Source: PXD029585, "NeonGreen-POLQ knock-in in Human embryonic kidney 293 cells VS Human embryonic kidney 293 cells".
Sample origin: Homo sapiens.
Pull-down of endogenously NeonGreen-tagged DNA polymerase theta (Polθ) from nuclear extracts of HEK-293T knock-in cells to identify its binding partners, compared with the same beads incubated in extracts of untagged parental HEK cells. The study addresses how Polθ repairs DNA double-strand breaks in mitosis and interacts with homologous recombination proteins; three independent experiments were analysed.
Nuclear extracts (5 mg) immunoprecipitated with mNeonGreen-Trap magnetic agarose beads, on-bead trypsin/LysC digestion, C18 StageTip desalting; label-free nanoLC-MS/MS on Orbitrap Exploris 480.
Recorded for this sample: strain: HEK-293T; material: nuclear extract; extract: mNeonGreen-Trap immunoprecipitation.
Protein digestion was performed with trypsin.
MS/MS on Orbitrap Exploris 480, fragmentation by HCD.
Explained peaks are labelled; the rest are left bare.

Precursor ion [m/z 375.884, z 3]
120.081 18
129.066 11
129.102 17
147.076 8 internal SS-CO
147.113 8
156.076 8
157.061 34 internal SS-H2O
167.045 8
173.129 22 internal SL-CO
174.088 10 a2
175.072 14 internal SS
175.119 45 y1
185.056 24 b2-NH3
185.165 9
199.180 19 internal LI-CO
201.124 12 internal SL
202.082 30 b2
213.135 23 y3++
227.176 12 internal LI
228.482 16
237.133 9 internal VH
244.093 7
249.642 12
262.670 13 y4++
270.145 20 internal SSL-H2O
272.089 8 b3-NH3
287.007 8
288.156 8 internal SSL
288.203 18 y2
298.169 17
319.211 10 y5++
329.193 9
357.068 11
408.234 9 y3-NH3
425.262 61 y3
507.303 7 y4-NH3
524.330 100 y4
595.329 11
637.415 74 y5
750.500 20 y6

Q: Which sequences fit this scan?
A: {"SNSSLIVHIR": 0.99}

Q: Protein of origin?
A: Zinc finger protein 624 (ZNF624, Q9P2J8), residues 483 to 492.

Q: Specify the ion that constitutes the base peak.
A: m/z 524.330 is y4: the last 4 residues (VHIR), charge 1+.

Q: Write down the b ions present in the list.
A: b2.